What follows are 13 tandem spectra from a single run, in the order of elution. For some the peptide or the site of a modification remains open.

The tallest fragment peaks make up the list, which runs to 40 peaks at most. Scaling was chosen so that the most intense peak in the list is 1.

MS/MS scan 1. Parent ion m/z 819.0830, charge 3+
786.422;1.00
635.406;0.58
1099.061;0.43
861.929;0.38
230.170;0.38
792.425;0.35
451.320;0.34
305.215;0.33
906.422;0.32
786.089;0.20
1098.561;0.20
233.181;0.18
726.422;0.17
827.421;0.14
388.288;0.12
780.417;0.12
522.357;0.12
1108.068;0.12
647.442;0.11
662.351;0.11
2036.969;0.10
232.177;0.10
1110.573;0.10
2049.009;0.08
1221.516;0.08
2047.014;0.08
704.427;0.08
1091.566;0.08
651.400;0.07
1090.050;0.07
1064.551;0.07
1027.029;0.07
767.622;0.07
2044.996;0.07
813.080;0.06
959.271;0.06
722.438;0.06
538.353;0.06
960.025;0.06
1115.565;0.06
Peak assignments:
* 451.320 = y(1) +K(tmtpro)
* 538.353 = y(2) +S
* 635.406 = y(3) +P
* 662.351 = b(3) +(tmtpro)-PME
* 906.422 = b(5) +ED
* 827.421 = b(9)^2
* 704.427 = y(4)-H3PO4
* 726.422 = y(8)-H3PO4^2
* 861.929 = b(10)-H3PO4^2
* 786.422 = precursor-H3PO4^3
* 813.080 = precursor-H2O^3
* 305.215 = intact tag
Assignment: (tmtpro)-PMEEDGEEK(tmtpro)S(ph)PSK(tmtpro) 99%
Explained intensity: 50% | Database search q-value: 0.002 | From protein: Interleukin enhancer-binding factor 3 (Ilf3, Q9Z1X4) | Position in protein: 373-385 | Organism: Mus musculus | Measured neutral mass: 2454.227 Da

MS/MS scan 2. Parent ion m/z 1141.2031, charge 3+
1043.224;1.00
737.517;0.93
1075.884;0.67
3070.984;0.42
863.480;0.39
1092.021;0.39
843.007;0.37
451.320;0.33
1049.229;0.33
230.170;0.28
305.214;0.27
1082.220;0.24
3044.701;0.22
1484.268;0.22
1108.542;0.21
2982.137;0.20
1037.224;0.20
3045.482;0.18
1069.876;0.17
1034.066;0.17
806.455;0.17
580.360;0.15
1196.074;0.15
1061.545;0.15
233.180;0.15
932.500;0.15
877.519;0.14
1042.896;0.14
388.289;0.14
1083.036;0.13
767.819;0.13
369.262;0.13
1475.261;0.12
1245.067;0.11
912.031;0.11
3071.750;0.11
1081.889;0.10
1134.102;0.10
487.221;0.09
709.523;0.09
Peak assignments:
* 451.320 = y(1) +K(tmtpro)
* 580.360 = y(2) +E
* 806.455 = y(4) +PE
* 863.480 = y(5) +G
* 737.517 = b(1) +(tmtpro)-K(tmtpro)
* 369.262 = b(1)^2
* 843.007 = b(7)^2
* 932.500 = y(6)-H3PO4
* 1061.545 = y(7)-H3PO4
* 877.519 = b(8)-H3PO4^2
* 709.523 = a(1)
* 1108.542 = precursor-H3PO4^3
* 305.214 = intact tag
Assignment: (tmtpro)-K(tmtpro)PESSK(tmtpro)DS(ph)S(ph)EDES(ph)GPEEK(tmtpro) 98%
Explained intensity: 36% | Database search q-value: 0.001 | From protein: ADP-ribose glycohydrolase MACROD2 (Macrod2, Q3UYG8) | Position in protein: 276-293 | Organism: Mus musculus | Measured neutral mass: 3420.587 Da

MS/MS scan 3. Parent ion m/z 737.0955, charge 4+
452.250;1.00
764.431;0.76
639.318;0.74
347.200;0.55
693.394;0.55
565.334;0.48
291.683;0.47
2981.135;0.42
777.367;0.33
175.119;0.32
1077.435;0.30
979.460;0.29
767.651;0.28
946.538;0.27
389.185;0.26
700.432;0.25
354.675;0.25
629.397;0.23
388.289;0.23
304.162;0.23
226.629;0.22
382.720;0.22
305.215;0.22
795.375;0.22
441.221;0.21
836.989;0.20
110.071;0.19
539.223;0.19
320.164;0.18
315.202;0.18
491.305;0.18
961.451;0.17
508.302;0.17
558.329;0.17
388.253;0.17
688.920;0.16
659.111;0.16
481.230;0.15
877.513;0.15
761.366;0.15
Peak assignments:
* 175.119 = y(1) +R
* 304.162 = y(2) +E
* 441.221 = y(3) +H
* 639.318 = y(5) +PT
* 320.164 = y(5)^2
* 1077.435 = y(9)
* 539.223 = y(9)^2
* 452.250 = b(1) +(tmtpro)-M(ox)
* 565.334 = b(2) +L
* 693.394 = b(3) +Q
* 764.431 = b(4) +A
* 877.513 = b(5) +I
* 354.675 = y(6)-H3PO4^2
* 795.375 = y(7)-H3PO4
* 979.460 = y(9)-H3PO4
* 629.397 = b(3)-CH4SO
* 700.432 = b(4)-CH4SO
* 946.538 = b(6)-H3PO4
* 110.071 = immonium H
* 305.215 = intact tag
Assignment: (tmtpro)-M(ox)LQAIS(ph)PK(tmtpro)QS(ph)PSSS(ph)PTHER 98%
Explained intensity: 59% | From protein: Choline-phosphate cytidylyltransferase A (Pcyt1a, P49586) | Position in protein: 310-328 | Organism: Mus musculus | Measured neutral mass: 2944.353 Da

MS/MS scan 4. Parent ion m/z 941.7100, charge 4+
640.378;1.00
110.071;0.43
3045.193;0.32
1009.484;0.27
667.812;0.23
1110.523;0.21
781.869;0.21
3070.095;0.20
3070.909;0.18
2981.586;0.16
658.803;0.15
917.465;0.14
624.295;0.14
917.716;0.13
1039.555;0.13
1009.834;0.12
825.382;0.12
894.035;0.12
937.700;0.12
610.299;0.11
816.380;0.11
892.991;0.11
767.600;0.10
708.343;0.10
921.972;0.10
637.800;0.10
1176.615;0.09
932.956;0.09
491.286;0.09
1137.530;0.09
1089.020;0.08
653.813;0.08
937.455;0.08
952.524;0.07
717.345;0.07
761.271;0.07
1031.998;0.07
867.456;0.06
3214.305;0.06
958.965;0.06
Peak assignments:
* 640.378 = y(6)
* 1137.530 = y(11)
* 637.800 = y(12)^2 +H
* 1009.484 = b(8)
* 1110.523 = b(9) +T
* 624.295 = b(10)^2 +H
* 667.812 = b(11)^2 +S
* 717.345 = b(12)^2 +V
* 781.869 = b(13)^2 +E
* 825.382 = b(14)^2 +S
* 1031.998 = b(18)^2
* 1089.020 = b(19)^2 +N
* 952.524 = y(10)-H3PO4
* 1039.555 = y(11)-H3PO4
* 1176.615 = y(12)-H3PO4
* 658.803 = b(11)-H2O^2
* 708.343 = b(12)-H2O^2
* 816.380 = b(14)-H2O^2
* 958.965 = b(17)-H2O^2
* 937.455 = precursor-NH3^4
* 110.071 = immonium H
* 937.700 = precursor-NH3^4 13C
Assignment: (tmtpro)-TAEGSGSDTHSVESLTAQNLSLHSGTAT(ph)PPLTGR 70%; else (tmtpro)-TAEGSGSDTHSVESLTAQNLSLHSGT(ph)ATPPLTGR 20%
Localization is not certain.
Measured neutral mass: 3762.811 Da

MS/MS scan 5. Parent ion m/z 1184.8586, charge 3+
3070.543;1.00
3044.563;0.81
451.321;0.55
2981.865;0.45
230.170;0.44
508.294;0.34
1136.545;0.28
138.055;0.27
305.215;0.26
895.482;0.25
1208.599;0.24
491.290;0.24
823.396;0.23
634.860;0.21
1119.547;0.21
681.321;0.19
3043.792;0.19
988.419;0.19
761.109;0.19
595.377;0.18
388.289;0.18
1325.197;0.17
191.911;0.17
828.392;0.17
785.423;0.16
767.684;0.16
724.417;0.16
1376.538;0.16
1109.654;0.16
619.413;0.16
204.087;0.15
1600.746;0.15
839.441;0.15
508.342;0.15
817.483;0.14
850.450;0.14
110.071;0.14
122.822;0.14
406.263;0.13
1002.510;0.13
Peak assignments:
* 451.321 = y(1) +K(tmtpro)
* 508.342 = y(2) +G
* 595.377 = y(3) +S
* 724.417 = y(4) +E
* 839.441 = y(5) +D
* 1002.510 = y(6) +Y
* 634.860 = b(5)^2
* 785.423 = b(8)^2 +TAE
* 305.215 = intact tag
Assignment: (tmtpro)-K(tmtpro)ETWDTAEEDS(ph)GTDS(ph)EYDESGK(tmtpro) isolated at M+1 45%; else (tmtpro)-K(tmtpro)ETWDTAEEDSGT(ph)DS(ph)EYDESGK(tmtpro) isolated at M+1 20%; else (tmtpro)-K(tmtpro)ETWDTAEEDS(ph)GT(ph)DSEYDESGK(tmtpro) isolated at M+1 20%
Localization is not certain.
From protein: Ubiquitin carboxyl-terminal hydrolase 47 (Usp47, Q8BY87) | Position in protein: 1004-1025 | Organism: Mus musculus | Measured neutral mass: 3551.554 Da (M+1 peak)

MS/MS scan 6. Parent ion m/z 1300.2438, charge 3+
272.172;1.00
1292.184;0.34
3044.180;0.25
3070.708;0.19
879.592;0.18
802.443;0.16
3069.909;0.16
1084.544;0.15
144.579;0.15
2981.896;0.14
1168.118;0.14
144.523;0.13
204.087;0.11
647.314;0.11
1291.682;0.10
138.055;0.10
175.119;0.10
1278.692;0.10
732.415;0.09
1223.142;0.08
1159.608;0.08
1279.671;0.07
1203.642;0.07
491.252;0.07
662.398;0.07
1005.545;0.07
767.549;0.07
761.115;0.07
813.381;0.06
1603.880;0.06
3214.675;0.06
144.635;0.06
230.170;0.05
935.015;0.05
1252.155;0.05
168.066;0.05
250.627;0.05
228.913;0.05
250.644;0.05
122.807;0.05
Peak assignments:
* 175.119 = y(1) +R
* 272.172 = y(2) +P
* 647.314 = y(5) +PYD
* 1084.544 = y(10)
* 879.592 = b(3) +(tmtpro)-AAK(tmtpro)
* 732.415 = b(8)^2
* 1603.880 = b(10)-H3PO4
* 802.443 = b(10)-H3PO4^2
* 935.015 = b(13)-H3PO4^2
Assignment: (tmtpro)-AAK(tmtpro)PC(cam)PTEAS(ph)PPAAS(ph)PSGDSS(ph)PPATAPYDPR 45%; else (tmtpro)-AAK(tmtpro)PC(cam)PTEAS(ph)PPAASPSGDS(ph)S(ph)PPATAPYDPR 20%; else (tmtpro)-AAK(tmtpro)PC(cam)PTEAS(ph)PPAASPS(ph)GDSS(ph)PPATAPYDPR 10%; else (tmtpro)-AAK(tmtpro)PC(cam)PTEAS(ph)PPAAS(ph)PSGDS(ph)SPPATAPYDPR 5%
Localization is not certain.
Measured neutral mass: 3897.710 Da

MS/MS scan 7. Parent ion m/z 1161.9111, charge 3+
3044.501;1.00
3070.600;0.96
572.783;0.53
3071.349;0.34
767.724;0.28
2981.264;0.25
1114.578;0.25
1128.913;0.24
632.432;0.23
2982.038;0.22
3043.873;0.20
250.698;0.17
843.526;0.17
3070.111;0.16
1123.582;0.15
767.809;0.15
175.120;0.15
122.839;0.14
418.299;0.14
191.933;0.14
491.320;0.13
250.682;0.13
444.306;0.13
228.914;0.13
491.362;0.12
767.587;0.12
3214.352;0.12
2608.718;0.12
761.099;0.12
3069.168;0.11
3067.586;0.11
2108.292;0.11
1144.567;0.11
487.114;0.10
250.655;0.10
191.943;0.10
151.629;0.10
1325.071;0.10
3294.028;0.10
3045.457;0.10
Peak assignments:
* 175.120 = y(1) +R
* 444.306 = y(3) +LR
* 1144.567 = y(9)
* 572.783 = y(9)^2
* 418.299 = b(1) +(tmtpro)-L
* 632.432 = b(3) +LT
* 843.526 = b(5) +PN
Assignment: (tmtpro)-LLTPNPGYGTQVGTSPAPTT(ph)PTEEEDLRR isolated at M+2 30%; else (tmtpro)-LLTPNPGYGTQVGTS(ph)PAPTTPTEEEDLRR isolated at M+2 10%; else (tmtpro)-LLTPNPGY(ph)GTQVGTSPAPTTPTEEEDLRR isolated at M+2 5%
Localization is not certain.
Measured neutral mass: 3482.711 Da (M+2 peak)

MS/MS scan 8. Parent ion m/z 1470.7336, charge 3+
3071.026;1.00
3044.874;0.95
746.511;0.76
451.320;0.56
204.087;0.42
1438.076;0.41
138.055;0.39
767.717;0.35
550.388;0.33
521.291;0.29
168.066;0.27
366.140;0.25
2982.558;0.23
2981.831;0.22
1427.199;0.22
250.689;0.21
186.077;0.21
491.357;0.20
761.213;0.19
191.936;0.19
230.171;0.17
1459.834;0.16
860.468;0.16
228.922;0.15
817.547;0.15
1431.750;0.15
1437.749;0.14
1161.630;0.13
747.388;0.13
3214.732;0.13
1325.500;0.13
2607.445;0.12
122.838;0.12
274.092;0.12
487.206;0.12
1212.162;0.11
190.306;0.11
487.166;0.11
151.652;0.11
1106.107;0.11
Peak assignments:
* 451.320 = y(1) +K(tmtpro)
* 550.388 = y(2) +V
* 746.511 = y(4) +PV
* 817.547 = y(5) +A
* 1459.834 = y(11)
* 1212.162 = y(17)^2
* 521.291 = b(2) +(tmtpro)-SE
* 747.388 = b(4) +PE
* 860.468 = b(5) +L
* 1161.630 = b(8) +TTV
* 1437.749 = precursor-H3PO4^3
* 1438.076 = precursor-H3PO4^3 13C
Assignment: (tmtpro)-SEPELTTVAEVDES(ph)N(deam)GEEK(tmtpro)SEPVSETEAPVVK(tmtpro) isolated at M+1 75%; else (tmtpro)-SEPELTTVAEVDES(ph)NGEEK(tmtpro)SEPVSETEAPVVK(tmtpro) isolated at M+2 10%
The extra dalton could be deamidation or an isotope peak.
From protein: Pleckstrin homology domain containing, family A member 5 (Plekha5, E9Q6H8) | Position in protein: 975-1006 | Organism: Mus musculus | Measured neutral mass: 4409.179 Da (M+1 peak)

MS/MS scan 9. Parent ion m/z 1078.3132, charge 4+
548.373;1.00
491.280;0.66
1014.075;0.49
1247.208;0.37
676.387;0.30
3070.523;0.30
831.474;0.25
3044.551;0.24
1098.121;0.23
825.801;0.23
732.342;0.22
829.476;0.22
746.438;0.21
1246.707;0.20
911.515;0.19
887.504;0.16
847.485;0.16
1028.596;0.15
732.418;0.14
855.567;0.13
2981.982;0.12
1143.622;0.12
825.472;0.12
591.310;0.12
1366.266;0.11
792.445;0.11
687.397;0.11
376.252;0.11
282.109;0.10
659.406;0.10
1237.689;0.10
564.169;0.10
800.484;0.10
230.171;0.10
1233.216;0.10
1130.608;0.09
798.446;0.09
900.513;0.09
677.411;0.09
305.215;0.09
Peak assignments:
* 548.373 = y(2) +PK(tmtpro)
* 677.411 = y(3) +E
* 376.252 = b(1) +(tmtpro)-A
* 491.280 = b(2) +D
* 687.397 = b(4) +PV
* 800.484 = b(5) +L
* 1028.596 = b(7) +LN(deam)
* 659.406 = y(3)-H2O
* 746.438 = y(4)-H3PO4
* 847.485 = y(5)-H3PO4
* 1130.608 = y(8)-H3PO4
* 1237.689 = b(18)-NH3^2
* 564.169 = internal-PS(ph)SPD
* 305.215 = intact tag
Assignment: (tmtpro)-ADPVLLN(deam)NHSNLK(tmtpro)PAPTVPAAPS(ph)SPDATS(ph)EPK(tmtpro) isolated at M+1 60%; else (tmtpro)-ADPVLLNNHSNLK(tmtpro)PAPTVPAAPSS(ph)PDATS(ph)EPK(tmtpro) isolated at M+2 15%; else (tmtpro)-ADPVLLNNHS(ph)NLK(tmtpro)PAPTVPAAPSSPDATS(ph)EPK(tmtpro) isolated at M+2 5%
Measured neutral mass: 4309.224 Da (M+1 peak)

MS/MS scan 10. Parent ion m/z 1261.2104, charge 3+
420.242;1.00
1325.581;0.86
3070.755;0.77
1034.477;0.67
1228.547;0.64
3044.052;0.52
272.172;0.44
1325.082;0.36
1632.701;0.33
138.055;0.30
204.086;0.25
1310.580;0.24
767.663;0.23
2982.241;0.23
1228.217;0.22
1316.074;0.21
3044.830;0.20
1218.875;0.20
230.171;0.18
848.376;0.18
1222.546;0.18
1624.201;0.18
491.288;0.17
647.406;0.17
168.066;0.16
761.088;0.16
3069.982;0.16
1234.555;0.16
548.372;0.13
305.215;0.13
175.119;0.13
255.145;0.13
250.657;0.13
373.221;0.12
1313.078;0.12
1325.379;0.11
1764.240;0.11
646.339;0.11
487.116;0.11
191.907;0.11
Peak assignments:
* 175.119 = y(1) +R
* 272.172 = y(2) +P
* 373.221 = y(3) +T
* 420.242 = b(1) +(tmtpro)-D
* 646.339 = b(3) +PE
* 1034.477 = b(6) +SWD
* 255.145 = y(2)-NH3
* 848.376 = y(14)-H3PO4^2
* 1325.082 = y(23)-H3PO4^2
* 1228.217 = precursor-H3PO4^3
* 305.215 = intact tag
* 1228.547 = precursor-H3PO4^3 13C
* 1325.581 = y(23)-H3PO4^2 13C
Assignment: (tmtpro)-DPESWDPGYVSSFTDSYRDDC(cam)S(ph)SLEQTPR isolated at M+1 35%; else (tmtpro)-DPESWDPGYVSSFTDSYRDDC(cam)SS(ph)LEQTPR isolated at M+1 30%; else (tmtpro)-DPESWDPGYVSSFTDS(ph)YRDDC(cam)SSLEQTPR isolated at M+1 10%; else (tmtpro)-DPESWDPGYVSSFTDSYRDDC(cam)SSLEQT(ph)PR isolated at M+1 10%
Localization is not certain.
From protein: Serine/threonine-protein kinase LMTK1 (Aatk, Q80YE4) | Position in protein: 688-716 | Organism: Mus musculus | Measured neutral mass: 3780.609 Da (M+1 peak)

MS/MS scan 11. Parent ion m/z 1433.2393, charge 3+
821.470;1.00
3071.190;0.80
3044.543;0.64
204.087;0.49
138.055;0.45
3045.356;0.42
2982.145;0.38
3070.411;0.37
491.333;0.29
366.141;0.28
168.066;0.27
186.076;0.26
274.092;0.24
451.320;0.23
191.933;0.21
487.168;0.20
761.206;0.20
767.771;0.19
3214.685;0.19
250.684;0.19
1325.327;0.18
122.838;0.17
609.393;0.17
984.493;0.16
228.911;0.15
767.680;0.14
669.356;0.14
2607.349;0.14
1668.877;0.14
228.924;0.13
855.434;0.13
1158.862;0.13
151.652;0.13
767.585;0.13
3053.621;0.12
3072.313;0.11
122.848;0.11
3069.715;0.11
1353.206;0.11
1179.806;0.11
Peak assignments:
* 451.320 = y(1) +K(tmtpro)
* 609.393 = y(3) +GT
* 821.470 = y(5) +PD
* 669.356 = b(3) +(tmtpro)-NSY
* 855.434 = b(4) +W
Assignment: (tmtpro)-NSYWQC(cam)S(ph)EC(cam)DQAGSSDMEAEMAMET(ph)LPDGTK(tmtpro) isolated at M+1 20%; else (tmtpro)-NSYWQC(cam)SEC(cam)DQAGS(ph)SDMEAEMAMET(ph)LPDGTK(tmtpro) isolated at M+1 10%; else (tmtpro)-NSYWQC(cam)SEC(cam)DQAGSS(ph)DMEAEMAMET(ph)LPDGTK(tmtpro) isolated at M+1 10%; else (tmtpro)-NSYWQC(cam)S(ph)EC(cam)DQAGS(ph)SDMEAEMAMETLPDGTK(tmtpro) isolated at M+1 5%
Localization is not certain.
Measured neutral mass: 4296.696 Da (M+1 peak)

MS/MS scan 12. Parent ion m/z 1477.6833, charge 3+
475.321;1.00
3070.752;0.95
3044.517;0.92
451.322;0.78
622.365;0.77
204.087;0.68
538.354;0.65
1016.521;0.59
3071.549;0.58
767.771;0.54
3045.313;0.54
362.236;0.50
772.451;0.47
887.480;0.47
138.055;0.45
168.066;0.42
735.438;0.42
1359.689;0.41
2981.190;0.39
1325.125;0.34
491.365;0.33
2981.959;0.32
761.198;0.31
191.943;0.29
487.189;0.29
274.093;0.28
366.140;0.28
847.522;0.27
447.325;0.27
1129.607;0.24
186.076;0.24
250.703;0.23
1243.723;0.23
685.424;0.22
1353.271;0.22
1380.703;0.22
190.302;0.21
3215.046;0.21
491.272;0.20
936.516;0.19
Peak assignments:
* 451.322 = y(1) +K(tmtpro)
* 538.354 = y(2) +S
* 685.424 = y(3) +F
* 772.451 = y(4) +S
* 887.480 = y(5) +D
* 1016.521 = y(6) +E
* 1129.607 = y(7) +L
* 1359.689 = y(9) +TE
* 362.236 = b(1) +(tmtpro)-G
* 475.321 = b(2) +L
* 735.438 = b(4) +PY
* 936.516 = b(7) +GGS
* 1380.703 = b(12)
* 447.325 = a(2)
Assignment: (tmtpro)-GLPYGGSC(cam)GGGIDGGGSSVTTSGEFS(ph)NDITELEDSFSK(tmtpro) isolated at M+1 20%; else (tmtpro)-GLPYGGSC(cam)GGGIDGGGS(ph)SVTTSGEFSNDITELEDSFSK(tmtpro) isolated at M+1 15%; else (tmtpro)-GLPYGGSC(cam)GGGIDGGGSS(ph)VTTSGEFSNDITELEDSFSK(tmtpro) isolated at M+1 15%; else (tmtpro)-GLPYGGSC(cam)GGGIDGGGSSVTTS(ph)GEFSNDITELEDSFSK(tmtpro) isolated at M+1 15%
Localization is not certain.
Measured neutral mass: 4430.028 Da (M+1 peak)

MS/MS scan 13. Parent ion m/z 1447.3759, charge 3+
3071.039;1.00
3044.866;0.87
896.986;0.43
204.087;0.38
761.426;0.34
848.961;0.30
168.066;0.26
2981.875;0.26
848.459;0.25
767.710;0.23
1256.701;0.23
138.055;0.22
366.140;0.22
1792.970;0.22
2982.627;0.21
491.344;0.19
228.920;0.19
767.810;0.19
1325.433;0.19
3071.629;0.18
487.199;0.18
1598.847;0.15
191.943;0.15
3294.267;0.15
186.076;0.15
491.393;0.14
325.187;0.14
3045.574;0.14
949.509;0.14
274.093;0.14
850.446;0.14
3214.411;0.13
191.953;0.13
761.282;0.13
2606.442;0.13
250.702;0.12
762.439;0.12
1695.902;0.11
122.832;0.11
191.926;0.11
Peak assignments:
* 761.426 = y(6)
* 1256.701 = y(11)
* 1598.847 = y(15)
* 1695.902 = y(16) +P
* 848.459 = y(16)^2
* 1792.970 = y(17) +P
* 896.986 = y(17)^2
* 850.446 = b(5)-H3PO4
* 949.509 = b(6)-H3PO4
* 325.187 = internal-PVQ
* 848.961 = y(16)^2 13C
Assignment: (tmtpro)-FQNSS(ph)VEDDDDVVFIEPVQPPPSSAPLVADQRPITF 35%; else (tmtpro)-FQNS(ph)SVEDDDDVVFIEPVQPPPSSAPLVADQRPITF 25%
Localization is not certain.
Measured neutral mass: 4339.106 Da

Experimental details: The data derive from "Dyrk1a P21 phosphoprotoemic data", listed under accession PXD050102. Species of origin: Mus musculus. Sample conditions: material: whole brain; time: postnatal day 21; extract: phosphopeptide immunoaffinity enrichment. Proteolysis was carried out with trypsin. MS/MS on Orbitrap Fusion, fragmentation by HCD.